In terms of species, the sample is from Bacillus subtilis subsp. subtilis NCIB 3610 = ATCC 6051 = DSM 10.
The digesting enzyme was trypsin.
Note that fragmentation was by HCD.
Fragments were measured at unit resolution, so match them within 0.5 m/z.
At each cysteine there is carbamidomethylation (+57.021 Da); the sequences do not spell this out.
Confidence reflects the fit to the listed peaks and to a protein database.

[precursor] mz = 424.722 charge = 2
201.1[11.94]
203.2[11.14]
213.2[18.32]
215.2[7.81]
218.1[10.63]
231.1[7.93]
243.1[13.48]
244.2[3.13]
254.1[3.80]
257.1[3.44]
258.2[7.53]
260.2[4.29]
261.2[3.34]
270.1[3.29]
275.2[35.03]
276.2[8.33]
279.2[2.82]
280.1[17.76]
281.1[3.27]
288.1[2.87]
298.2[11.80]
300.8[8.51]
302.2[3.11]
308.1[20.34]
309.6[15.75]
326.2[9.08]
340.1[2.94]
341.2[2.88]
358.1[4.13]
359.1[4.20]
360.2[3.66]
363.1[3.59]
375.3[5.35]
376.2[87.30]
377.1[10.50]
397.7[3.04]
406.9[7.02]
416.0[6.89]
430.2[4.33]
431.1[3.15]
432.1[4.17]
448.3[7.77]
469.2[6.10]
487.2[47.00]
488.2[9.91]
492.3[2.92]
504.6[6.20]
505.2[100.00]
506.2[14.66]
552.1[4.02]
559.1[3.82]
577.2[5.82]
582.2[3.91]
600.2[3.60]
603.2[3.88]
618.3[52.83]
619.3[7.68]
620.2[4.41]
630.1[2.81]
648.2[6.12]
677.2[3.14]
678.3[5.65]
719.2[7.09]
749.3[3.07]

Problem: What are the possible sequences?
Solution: ETIETGAK, 0.99

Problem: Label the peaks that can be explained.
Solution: 201.1 -> y2-NH3, 203.2 -> a2, 213.2 -> b2-H2O, 218.1 -> y2, 231.1 -> b2, 257.1 -> y3-H2O, 258.2 -> y3-NH3, 275.2 -> y3, 300.8 -> y6-H2O++, 309.6 -> y6++, 326.2 -> b3-H2O, 358.1 -> y4-H2O, 359.1 -> y4-NH3, 376.2 -> y4, 377.1 -> y4 isotope, 505.2 -> y5, 506.2 -> y5 isotope, 618.3 -> y6, 619.3 -> y6 isotope